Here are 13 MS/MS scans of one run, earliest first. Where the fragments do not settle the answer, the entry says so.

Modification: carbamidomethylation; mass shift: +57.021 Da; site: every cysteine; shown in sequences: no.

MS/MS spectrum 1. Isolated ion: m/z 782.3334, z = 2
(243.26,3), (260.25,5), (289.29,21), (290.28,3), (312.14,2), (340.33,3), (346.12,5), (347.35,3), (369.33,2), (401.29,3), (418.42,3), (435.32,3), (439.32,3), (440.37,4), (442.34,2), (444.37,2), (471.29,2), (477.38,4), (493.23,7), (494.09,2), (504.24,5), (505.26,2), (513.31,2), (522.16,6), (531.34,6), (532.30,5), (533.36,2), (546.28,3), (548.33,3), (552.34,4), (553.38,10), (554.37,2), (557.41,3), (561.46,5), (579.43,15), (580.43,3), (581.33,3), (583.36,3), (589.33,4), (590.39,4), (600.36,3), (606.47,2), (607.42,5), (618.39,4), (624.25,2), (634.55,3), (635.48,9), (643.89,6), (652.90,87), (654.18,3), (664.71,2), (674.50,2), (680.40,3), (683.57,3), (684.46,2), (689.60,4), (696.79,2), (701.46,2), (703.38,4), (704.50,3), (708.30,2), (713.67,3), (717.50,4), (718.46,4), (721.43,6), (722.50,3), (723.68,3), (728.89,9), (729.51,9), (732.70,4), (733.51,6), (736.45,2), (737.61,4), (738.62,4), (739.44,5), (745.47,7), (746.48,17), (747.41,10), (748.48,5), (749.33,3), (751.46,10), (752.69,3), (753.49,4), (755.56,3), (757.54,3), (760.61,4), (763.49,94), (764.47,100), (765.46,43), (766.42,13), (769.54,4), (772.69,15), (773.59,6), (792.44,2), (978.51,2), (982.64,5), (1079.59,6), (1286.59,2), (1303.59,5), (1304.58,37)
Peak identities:
ion	m/z
b(2)	260.25
y(4)	477.38
y(5)	548.33
y(12)²⁺	652.90
b(6)	701.46
y(7)	792.44
y(9)	978.51
y(10)	1079.59
b(12)	1303.59
y(12)	1304.58
Peptide: VCPQTDAEN[Deamidated]ATDNK [95%]
Mass error: +0.2 ppm
Explained intensity: 19%
Cleavages seen: 8 of 13
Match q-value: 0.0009

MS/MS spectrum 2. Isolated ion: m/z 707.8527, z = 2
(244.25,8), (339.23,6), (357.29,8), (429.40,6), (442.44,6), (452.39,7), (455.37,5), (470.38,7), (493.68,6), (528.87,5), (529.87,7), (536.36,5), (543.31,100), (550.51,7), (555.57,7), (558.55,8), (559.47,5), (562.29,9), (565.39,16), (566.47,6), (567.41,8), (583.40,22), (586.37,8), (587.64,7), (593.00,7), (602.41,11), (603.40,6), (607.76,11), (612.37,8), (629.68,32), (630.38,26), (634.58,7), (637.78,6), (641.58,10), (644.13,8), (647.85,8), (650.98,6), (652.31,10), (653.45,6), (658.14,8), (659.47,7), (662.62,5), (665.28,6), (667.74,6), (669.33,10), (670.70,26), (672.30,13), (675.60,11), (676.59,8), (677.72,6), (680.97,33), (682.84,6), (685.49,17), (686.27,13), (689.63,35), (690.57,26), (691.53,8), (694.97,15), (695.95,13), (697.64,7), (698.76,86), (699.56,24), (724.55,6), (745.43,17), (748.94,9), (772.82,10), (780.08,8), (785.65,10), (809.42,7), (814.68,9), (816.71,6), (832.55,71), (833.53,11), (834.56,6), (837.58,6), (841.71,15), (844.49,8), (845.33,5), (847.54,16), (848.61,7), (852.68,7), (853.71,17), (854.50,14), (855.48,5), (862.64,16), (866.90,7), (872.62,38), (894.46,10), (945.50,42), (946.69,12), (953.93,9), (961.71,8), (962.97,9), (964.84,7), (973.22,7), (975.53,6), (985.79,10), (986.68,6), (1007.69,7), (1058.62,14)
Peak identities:
ion	m/z
b(2)	244.25
b(3)-H2O	339.23
b(3)	357.29
a(4)	442.44
b(4)-H2O	452.39
b(4)	470.38
y(9)²⁺	529.87
y(4)	543.31
b(5)-H2O	565.39
b(5)	583.40
y(10)²⁺	586.37
y(5)-H2O	612.37
y(5)	630.38
precursor-H2O²⁺	698.76
y(6)	745.43
y(7)	832.55
y(7) isotope	833.53
a(8)	844.49
b(8)	872.62
y(8)	945.50
y(8) isotope	946.69
y(9)	1058.62
Peptide: ENLLLSDSPPCR[Methyl] [85%]
Mass error: -1.0 ppm
Explained intensity: 40%
Cleavages seen: 7 of 11
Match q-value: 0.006

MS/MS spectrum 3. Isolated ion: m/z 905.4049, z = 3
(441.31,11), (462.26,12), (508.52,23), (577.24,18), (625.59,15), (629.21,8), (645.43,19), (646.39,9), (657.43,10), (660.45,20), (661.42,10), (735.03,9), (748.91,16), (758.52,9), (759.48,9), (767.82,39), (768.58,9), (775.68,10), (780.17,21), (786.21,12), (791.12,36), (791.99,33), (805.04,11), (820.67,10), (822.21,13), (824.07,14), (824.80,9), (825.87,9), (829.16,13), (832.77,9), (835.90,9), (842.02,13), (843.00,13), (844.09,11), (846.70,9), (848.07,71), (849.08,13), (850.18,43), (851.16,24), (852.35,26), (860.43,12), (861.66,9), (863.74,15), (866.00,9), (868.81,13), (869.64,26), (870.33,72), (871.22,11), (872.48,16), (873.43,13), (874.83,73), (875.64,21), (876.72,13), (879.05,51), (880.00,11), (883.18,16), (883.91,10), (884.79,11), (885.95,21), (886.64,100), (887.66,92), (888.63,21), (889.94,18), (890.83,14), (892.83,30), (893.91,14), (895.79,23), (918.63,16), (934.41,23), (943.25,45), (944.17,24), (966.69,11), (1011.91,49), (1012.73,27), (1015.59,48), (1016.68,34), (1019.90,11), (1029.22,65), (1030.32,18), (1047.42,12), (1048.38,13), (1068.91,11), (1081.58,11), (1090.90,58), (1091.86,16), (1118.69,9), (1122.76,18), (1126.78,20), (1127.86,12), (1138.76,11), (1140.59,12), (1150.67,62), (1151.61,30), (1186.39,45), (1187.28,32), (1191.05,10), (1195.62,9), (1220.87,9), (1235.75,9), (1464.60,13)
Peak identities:
ion	m/z
y(4)	462.26
y(5)	577.24
b(7)	657.43
y(24)³⁺	848.07
b(17)²⁺	850.18
y(16)²⁺	874.83
y(17)²⁺	943.25
b(20)²⁺	1011.91
y(9)	1015.59
y(9) isotope	1016.68
y(19)²⁺	1029.22
b(21)²⁺	1068.91
b(22)²⁺	1126.78
y(21)²⁺	1150.67
y(22)²⁺	1186.39
y(23)²⁺	1235.75
b(15)	1464.60
Peptide: GDAVAGWGDHPALGCPHPPEDDSSLR as its M+1 isotope [99%]
Explained intensity: 28%
Cleavages seen: 12 of 25
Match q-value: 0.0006

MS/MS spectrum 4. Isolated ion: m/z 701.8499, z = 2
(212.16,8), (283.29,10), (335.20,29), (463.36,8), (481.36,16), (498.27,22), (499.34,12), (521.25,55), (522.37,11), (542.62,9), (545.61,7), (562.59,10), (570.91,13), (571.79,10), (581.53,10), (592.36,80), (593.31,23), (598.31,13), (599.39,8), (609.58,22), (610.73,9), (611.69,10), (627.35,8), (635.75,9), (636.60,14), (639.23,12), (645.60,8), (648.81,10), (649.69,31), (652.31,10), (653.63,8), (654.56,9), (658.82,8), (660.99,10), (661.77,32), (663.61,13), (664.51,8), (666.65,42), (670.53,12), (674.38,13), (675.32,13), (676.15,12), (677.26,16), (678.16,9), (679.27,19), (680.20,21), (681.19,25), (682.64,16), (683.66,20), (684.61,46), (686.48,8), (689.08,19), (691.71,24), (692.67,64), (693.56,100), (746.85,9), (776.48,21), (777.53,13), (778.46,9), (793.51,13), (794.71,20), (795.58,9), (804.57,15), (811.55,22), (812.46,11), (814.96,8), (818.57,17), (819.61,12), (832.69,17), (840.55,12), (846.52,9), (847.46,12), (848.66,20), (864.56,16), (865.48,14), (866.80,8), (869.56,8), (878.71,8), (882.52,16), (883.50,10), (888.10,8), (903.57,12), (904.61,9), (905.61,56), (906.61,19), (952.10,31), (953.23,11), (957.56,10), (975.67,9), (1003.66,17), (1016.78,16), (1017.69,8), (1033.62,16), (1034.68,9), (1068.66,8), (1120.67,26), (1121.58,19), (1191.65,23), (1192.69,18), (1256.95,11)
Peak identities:
ion	m/z
b(2)	212.16
b(3)	283.29
y(2)	335.20
b(5)-NH3	481.36
b(5)	498.27
y(3)	521.25
y(3) isotope	522.37
y(4)	592.36
y(4) isotope	593.31
y(11)²⁺	653.63
precursor-H2O²⁺	692.67
b(8)-H2O	793.51
b(8)	811.55
b(8) isotope	812.46
y(6)	818.57
y(6) isotope	819.61
b(9)-H2O	864.56
b(9)	882.52
b(9) isotope	883.50
y(7)	905.61
y(7) isotope	906.61
y(8)	1033.62
y(8) isotope	1034.68
b(10)	1068.66
y(9)	1120.67
y(9) isotope	1121.58
y(10)	1191.65
y(10) isotope	1192.69
Peptide: PNASQSLLAWCR [99%]
Mass error: +2.1 ppm
Explained intensity: 37%
Cleavages seen: 9 of 11
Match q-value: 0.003

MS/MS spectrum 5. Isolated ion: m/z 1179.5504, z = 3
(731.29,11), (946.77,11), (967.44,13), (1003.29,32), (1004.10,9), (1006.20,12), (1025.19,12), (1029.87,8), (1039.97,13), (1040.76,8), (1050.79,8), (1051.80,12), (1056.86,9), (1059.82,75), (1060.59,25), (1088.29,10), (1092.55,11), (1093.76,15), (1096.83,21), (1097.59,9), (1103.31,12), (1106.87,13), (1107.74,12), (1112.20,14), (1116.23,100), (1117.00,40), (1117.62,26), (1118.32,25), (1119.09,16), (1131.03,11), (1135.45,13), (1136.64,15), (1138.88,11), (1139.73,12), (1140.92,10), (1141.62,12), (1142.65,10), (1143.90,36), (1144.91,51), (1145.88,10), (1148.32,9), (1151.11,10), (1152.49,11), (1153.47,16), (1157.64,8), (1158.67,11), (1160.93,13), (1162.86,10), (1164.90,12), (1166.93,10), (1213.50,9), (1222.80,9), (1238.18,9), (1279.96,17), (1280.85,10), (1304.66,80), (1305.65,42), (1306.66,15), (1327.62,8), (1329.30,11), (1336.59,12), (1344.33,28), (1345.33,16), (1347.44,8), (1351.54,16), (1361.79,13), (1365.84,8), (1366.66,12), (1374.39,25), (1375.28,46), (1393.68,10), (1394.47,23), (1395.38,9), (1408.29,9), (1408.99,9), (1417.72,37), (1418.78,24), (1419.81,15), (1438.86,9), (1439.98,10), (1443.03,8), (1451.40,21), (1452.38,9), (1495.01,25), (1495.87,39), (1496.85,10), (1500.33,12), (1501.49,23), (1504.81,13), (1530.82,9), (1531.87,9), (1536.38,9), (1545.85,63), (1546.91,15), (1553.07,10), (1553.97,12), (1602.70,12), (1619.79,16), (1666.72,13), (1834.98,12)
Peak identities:
ion	m/z
b(17)²⁺	1003.29
b(18)-H2O²⁺	1050.79
b(18)²⁺	1059.82
y(10)	1092.55
b(19)²⁺	1116.23
b(10) or y(30)³⁺	1141.62
b(21)²⁺	1222.80
y(12)	1304.66
y(12) isotope	1305.65
y(23)²⁺	1344.33
b(24)²⁺	1365.84
y(24)²⁺	1393.68
y(13)	1417.72
y(13) isotope	1418.78
y(25)-NH3²⁺	1443.03
y(25)²⁺	1451.40
y(14)	1530.82
y(14) isotope	1531.87
b(28)²⁺	1602.70
b(29)²⁺	1666.72
Peptide: IAN[Deamidated]FTSDVEYSDDHCHLILPDSEAFQVVQGK as its M+1 isotope [50%]; IANFTSDVEYSDDHCHLILPDSEAFQ[Deamidated]VVQGK as its M+1 isotope [35%]; IANFTSDVEYSDDHCHLILPDSEAFQVVQ[Deamidated]GK as its M+1 isotope [5%]

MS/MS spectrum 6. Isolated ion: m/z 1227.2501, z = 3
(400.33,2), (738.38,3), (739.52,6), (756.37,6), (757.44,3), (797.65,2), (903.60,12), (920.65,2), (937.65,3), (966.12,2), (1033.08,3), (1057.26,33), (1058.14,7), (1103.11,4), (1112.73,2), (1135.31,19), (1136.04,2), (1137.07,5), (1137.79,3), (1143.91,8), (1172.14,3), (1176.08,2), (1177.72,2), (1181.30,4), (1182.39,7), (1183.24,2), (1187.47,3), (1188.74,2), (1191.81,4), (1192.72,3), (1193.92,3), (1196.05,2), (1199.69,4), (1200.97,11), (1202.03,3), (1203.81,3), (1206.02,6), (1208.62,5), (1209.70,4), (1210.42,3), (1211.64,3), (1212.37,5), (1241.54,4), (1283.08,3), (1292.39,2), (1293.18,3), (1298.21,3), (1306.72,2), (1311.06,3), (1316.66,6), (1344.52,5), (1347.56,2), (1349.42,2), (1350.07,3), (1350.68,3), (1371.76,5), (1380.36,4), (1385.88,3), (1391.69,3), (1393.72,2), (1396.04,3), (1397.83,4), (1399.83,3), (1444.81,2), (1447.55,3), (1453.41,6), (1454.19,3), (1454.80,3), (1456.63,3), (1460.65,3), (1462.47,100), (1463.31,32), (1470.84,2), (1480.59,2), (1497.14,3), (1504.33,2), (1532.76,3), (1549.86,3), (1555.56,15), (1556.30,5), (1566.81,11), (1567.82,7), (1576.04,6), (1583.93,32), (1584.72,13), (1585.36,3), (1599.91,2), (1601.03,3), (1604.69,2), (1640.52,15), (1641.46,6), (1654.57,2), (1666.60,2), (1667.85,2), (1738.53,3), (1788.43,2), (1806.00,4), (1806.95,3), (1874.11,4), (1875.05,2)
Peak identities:
ion	m/z
b(4)	400.33
b(7)-H2O	738.38
b(7)	756.37
b(7) isotope	757.44
y(16)²⁺	903.60
b(16)²⁺	937.65
y(19)²⁺	1057.26
y(20)²⁺	1135.31
y(22)²⁺	1292.39
y(12)	1316.66
b(24)²⁺	1380.36
y(25)²⁺	1462.47
y(26)²⁺	1555.56
b(13)	1566.81
b(13) isotope	1567.82
y(27)²⁺	1583.93
y(28)²⁺	1640.52
b(16)	1874.11
b(16) isotope	1875.05
Peptide: NGEVLGWPENQWRPPLPDNYPEGIDLETDEAK as its M+1 isotope [70%]; NGEVLGWPENQWRPPLPDN[Deamidated]YPEGIDLETDEAK [5%]; NGEVLGWPEN[Deamidated]QWRPPLPDNYPEGIDLETDEAK [5%]

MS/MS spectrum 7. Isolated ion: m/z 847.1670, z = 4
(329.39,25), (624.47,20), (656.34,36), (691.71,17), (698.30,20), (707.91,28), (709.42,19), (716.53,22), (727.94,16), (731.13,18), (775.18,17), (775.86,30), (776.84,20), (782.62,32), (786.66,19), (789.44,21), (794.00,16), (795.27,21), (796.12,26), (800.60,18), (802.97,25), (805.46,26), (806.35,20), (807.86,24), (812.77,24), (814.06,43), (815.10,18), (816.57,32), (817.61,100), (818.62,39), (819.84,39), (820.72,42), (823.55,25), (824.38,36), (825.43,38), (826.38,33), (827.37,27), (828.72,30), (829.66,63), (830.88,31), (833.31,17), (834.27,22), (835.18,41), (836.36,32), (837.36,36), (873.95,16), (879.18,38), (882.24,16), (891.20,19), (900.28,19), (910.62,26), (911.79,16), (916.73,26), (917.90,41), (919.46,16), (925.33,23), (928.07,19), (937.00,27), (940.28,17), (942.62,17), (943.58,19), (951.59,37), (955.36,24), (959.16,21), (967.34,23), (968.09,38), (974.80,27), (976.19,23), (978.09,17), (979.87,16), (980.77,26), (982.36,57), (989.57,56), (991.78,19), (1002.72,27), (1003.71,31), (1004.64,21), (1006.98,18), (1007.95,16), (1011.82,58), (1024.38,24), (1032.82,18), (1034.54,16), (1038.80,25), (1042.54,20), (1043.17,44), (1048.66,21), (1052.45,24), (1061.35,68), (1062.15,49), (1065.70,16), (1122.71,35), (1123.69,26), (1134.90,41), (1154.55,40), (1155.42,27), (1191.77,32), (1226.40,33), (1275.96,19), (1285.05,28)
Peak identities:
ion	m/z
y(3)	329.39
y(6)-H2O or b(11)²⁺	698.30
y(6)	716.53
y(14)²⁺	802.97
y(7)	817.61
y(7) isotope	818.62
b(16)²⁺	955.36
b(17)²⁺	1011.82
b(18)²⁺	1061.35
b(19)²⁺	1134.90
b(22)²⁺	1285.05
Peptide: LEWIQ[Deamidated]AHVQCEGLSEQLVFNSVTNCLGPR [50%]; LEWIQAHVQCEGLSEQLVFNSVTNCLGPR as its M+1 isotope [20%]; LEWIQAHVQ[Deamidated]CEGLSEQLVFNSVTNCLGPR [10%]

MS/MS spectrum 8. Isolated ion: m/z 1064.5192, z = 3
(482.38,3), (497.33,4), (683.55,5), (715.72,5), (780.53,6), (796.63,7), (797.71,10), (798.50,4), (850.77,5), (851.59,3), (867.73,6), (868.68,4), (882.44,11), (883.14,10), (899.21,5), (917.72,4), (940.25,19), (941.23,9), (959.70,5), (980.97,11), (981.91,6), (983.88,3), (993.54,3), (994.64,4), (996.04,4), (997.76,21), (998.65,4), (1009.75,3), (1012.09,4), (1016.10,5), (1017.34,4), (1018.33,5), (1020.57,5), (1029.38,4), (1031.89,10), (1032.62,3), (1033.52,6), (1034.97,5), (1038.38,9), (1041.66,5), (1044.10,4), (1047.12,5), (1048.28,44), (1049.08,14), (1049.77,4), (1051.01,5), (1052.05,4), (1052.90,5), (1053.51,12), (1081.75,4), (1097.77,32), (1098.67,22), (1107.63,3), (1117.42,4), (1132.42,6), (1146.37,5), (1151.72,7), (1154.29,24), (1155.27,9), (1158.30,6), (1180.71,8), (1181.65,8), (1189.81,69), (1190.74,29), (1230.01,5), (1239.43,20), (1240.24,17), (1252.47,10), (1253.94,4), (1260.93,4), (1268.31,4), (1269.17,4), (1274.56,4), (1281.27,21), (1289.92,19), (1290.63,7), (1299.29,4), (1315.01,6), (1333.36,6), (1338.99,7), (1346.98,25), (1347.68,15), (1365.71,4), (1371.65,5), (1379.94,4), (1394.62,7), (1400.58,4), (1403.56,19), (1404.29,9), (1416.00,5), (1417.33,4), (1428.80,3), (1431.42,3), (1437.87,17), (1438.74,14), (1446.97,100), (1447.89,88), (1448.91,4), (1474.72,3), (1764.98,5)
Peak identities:
ion	m/z
y(15)²⁺	882.44
y(16)²⁺	940.25
y(17)²⁺	997.76
y(9)	1020.57
y(18)²⁺	1048.28
y(19)²⁺ or b(10)	1097.77
y(10)	1107.63
y(20)²⁺	1154.29
b(11)-NH3	1181.65
y(21)²⁺	1189.81
y(22)²⁺	1239.43
y(23)²⁺	1289.92
y(24)²⁺	1346.98
y(25)²⁺	1403.56
b(13)	1428.80
y(26)-H2O²⁺	1437.87
y(26)²⁺	1446.97
Peptide: WISLNTVALVTDN[Deamidated]AVYHWSM[Oxidation]EGESQPVK [85%]
Mass error: +2.4 ppm
Explained intensity: 41%
Cleavages seen: 13 of 27
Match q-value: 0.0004

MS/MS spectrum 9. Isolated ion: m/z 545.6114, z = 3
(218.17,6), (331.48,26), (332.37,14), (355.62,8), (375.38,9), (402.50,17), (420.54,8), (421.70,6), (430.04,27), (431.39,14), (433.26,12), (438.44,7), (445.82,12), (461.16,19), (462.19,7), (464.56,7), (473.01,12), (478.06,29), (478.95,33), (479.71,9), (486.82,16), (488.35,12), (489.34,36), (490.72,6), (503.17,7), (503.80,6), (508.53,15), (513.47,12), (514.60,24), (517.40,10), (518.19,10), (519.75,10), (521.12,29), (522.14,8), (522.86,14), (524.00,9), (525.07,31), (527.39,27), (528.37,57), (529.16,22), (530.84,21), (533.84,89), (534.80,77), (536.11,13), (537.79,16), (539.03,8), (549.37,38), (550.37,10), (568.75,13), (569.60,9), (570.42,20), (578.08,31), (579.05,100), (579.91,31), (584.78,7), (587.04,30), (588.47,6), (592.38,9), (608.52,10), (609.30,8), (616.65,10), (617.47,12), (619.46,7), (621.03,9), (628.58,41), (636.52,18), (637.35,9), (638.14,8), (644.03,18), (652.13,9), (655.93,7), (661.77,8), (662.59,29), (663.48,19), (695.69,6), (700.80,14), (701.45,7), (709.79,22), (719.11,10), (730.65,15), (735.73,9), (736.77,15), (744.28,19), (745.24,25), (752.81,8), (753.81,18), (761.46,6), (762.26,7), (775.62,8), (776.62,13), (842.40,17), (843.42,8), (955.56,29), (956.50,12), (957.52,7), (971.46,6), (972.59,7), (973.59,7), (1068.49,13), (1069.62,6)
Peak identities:
ion	m/z
y(2)	218.17
y(3)	331.48
y(4)	402.50
y(9)²⁺	514.60
y(5)	549.37
y(5) isotope	550.37
y(10)²⁺	579.05
b(5) or b(10)-H2O²⁺	608.52
b(10)²⁺	617.47
y(11)-H2O²⁺	619.46
y(11)²⁺	628.58
y(6)	662.59
y(13)²⁺	753.81
y(7)	775.62
b(8)	973.59
Peptide: ESYVETELIFALAK and a sodium ion in place of a proton (+21.982 Da), position not fixed by the fragments [90%]

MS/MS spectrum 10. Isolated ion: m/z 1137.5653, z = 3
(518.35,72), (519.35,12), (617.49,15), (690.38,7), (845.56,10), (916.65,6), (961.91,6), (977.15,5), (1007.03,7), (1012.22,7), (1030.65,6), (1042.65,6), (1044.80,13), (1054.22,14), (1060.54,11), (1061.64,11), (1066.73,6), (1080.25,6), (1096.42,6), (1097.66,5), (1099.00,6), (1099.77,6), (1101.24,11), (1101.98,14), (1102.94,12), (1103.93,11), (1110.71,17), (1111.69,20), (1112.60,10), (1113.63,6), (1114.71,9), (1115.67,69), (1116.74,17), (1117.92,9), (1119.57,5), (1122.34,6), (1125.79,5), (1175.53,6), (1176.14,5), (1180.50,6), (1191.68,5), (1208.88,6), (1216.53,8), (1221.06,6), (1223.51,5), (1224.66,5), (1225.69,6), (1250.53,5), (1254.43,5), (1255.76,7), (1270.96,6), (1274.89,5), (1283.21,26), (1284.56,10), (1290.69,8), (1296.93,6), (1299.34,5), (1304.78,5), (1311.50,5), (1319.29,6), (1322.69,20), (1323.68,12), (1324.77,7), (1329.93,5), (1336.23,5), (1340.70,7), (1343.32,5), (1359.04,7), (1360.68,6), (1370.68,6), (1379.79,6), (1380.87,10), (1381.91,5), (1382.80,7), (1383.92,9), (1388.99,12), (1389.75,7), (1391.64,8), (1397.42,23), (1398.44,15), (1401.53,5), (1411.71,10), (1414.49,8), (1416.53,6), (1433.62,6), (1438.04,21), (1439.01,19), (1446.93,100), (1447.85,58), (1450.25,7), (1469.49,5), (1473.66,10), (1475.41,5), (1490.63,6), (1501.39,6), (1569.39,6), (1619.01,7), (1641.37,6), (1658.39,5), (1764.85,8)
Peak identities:
ion	m/z
y(4)	518.35
y(4) isotope	519.35
y(5)	617.49
b(6)	690.38
y(7)	845.56
y(8)	916.65
y(9)	1030.65
y(19)²⁺	1044.80
b(10)	1060.54
y(10)-H2O	1111.69
y(10)-H2O isotope	1112.60
b(11)	1223.51
b(24)²⁺	1283.21
b(12)	1322.69
b(12) isotope	1323.68
b(25)²⁺	1340.70
y(25)²⁺	1360.68
b(13)	1379.79
b(26)²⁺	1397.42
b(27)²⁺	1446.93
y(27)²⁺	1473.66
b(17)	1764.85
Peptide: FTSQPEPSSVYVGNSAILNCEVNADLVPFVR as its M+1 isotope [90%]
Explained intensity: 37%
Cleavages seen: 13 of 30

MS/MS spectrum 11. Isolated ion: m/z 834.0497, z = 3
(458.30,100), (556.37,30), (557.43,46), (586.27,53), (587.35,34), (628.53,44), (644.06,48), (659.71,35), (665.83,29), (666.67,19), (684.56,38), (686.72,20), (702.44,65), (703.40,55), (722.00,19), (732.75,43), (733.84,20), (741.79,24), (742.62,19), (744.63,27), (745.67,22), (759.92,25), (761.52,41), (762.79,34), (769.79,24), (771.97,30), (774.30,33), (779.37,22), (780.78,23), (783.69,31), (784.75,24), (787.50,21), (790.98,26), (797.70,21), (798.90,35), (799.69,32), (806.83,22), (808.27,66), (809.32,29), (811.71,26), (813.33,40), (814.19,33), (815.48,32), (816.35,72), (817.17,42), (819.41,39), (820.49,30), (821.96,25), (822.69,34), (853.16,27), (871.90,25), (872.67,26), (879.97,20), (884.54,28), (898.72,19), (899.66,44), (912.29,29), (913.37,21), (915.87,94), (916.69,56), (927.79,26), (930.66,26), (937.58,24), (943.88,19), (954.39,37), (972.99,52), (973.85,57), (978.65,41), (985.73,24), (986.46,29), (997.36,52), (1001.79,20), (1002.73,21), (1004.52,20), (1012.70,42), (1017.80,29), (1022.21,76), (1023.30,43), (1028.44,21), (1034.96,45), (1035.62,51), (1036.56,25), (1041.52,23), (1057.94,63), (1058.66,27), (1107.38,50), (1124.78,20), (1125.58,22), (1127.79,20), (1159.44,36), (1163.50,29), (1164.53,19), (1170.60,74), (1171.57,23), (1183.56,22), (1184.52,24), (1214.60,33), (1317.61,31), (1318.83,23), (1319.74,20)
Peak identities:
ion	m/z
y(4)	458.30
b(10)²⁺	586.27
b(11)²⁺	659.71
y(6)	702.44
y(12)²⁺	722.00
b(13)²⁺	761.52
b(15)²⁺	899.66
y(8)	978.65
y(9)	1035.62
y(9) isotope	1036.56
b(19)²⁺	1127.79
b(10)	1170.60
b(10) isotope	1171.57
b(11)	1317.61
Peptide: VCQPDEVTQIFFGFEDEPDAR as its M+1 isotope [55%]; VCQ[Deamidated]PDEVTQIFFGFEDEPDAR [20%]

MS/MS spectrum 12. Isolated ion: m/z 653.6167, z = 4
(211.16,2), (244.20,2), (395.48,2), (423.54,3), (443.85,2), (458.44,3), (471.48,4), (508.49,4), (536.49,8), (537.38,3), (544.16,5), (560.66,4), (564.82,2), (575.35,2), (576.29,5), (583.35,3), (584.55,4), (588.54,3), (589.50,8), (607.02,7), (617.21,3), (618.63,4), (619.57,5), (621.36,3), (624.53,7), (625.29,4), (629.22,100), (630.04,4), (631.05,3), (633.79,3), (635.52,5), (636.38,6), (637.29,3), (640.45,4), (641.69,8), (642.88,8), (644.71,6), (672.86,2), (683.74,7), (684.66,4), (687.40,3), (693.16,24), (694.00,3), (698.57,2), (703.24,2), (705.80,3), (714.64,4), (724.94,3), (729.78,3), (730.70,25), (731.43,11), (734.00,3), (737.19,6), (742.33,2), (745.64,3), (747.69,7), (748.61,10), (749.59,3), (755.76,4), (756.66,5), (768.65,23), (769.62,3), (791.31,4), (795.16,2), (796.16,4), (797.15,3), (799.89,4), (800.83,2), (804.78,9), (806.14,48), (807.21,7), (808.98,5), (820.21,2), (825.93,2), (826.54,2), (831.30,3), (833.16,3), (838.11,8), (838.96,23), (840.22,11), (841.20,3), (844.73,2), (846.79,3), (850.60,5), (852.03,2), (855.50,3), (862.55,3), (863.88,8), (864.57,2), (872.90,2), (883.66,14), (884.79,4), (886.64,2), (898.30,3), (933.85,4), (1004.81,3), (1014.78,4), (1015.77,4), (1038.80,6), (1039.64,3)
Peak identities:
ion	m/z
y(2)	244.20
b(5)	536.49
b(5) isotope	537.38
y(5)	584.55
y(16)³⁺	589.50
y(11)²⁺	629.22
y(6)	698.57
y(20)³⁺	730.70
y(14)²⁺	804.78
y(22)³⁺	806.14
y(23)³⁺	838.11
y(15)²⁺	840.22
b(16)²⁺	863.88
y(16)²⁺	883.66
y(8)	886.64
Peptide: VPLLLPNVSALESQIEMGNIVKPK plus a sodium ion in place of a proton (+21.982 Da), site not determined [90%]

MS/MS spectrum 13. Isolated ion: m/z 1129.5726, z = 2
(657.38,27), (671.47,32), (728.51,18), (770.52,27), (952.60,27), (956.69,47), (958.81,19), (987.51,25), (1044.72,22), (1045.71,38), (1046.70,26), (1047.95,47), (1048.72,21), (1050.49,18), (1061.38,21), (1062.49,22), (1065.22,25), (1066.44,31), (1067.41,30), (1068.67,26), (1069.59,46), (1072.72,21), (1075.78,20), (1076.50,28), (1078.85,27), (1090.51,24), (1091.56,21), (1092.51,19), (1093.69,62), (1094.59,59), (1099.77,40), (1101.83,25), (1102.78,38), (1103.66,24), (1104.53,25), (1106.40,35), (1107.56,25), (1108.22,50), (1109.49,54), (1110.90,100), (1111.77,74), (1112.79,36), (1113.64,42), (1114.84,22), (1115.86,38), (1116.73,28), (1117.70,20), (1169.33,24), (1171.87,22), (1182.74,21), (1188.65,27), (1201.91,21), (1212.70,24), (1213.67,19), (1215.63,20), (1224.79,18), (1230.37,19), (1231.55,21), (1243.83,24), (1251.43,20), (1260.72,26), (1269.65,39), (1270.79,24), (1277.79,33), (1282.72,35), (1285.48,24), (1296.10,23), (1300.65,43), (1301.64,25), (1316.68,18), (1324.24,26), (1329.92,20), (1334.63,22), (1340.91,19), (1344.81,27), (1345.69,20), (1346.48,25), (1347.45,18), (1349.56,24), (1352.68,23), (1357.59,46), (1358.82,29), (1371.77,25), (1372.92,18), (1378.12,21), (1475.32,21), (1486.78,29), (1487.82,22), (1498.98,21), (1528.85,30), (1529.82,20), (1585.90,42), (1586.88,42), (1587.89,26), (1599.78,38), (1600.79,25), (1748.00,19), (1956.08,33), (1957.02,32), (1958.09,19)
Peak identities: none
Peptide: no confident match

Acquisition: Taxonomy: Mus musculus. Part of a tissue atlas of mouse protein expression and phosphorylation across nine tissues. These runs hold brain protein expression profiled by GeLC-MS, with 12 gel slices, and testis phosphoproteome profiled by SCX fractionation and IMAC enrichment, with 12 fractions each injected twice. Tissue protein extracts separated by SDS-PAGE (65 µg), gel slices digested in-gel with trypsin; phosphopeptides enriched by SCX fractionation and IMAC; LC-MS/MS on LTQ-Velos-Orbitrap. Sample conditions: run type: fraction series; material: brain; extract: whole proteome, in-gel tryptic digest; fraction: 3. The proteins were cleaved with trypsin. The spectra were recorded with CID fragmentation. Low-resolution MS/MS; allow 0.5 m/z on fragment masses.